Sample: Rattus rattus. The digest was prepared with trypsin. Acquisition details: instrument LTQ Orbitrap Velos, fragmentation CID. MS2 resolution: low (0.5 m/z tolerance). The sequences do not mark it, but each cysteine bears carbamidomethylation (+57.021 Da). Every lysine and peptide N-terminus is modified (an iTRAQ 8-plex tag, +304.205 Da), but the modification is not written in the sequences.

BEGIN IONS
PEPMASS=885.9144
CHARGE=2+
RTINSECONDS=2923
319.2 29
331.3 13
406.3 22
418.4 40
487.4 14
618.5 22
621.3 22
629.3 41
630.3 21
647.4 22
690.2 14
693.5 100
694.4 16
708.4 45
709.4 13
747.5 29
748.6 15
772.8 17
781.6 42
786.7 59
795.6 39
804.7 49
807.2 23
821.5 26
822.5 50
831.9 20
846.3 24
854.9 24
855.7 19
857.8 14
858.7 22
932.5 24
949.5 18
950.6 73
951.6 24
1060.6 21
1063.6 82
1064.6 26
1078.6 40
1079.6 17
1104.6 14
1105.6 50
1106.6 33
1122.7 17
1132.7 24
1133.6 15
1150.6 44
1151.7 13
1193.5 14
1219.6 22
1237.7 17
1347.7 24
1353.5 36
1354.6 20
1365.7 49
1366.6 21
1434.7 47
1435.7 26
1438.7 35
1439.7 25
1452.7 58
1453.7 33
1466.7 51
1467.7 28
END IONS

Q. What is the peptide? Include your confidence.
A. LCDEQLSSQSHY
Estimated confidence: 99%
Runners-up: -

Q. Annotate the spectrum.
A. y2 (319.2); y3 (406.3); b1 (418.4); y5 (621.3); b3 (693.5); b3 iso1 (694.4); y6 (708.4); y6 iso1 (709.4); b11++ (795.6); y7 (821.5); b4 (822.5); b5-H2O (932.5); y8 (949.5); b5 (950.6); b5 iso1 (951.6); b6 (1063.6); b6 iso1 (1064.6); y9 (1078.6); y9 iso1 (1079.6); a7 (1122.7); b7-H2O (1132.7); b7-H2O iso1 (1133.6); b7 (1150.6); b7 iso1 (1151.7); y10 (1193.5); b8-H2O (1219.6); b8 (1237.7); b9-H2O (1347.7); y11 (1353.5); y11 iso1 (1354.6); b9 (1365.7); b9 iso1 (1366.6); b10 (1452.7); b10 iso1 (1453.7)

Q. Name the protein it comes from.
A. Cytoplasmic dynein 1 heavy chain 1 (Dync1h1, P38650, Rattus norvegicus), residues 2073 to 2084 (other genes whose proteins hold it: 1).

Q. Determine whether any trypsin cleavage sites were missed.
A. There are none.

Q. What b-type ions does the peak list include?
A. b1, b3, b4, b5, b6, b7, b8, b9, b10 and b11.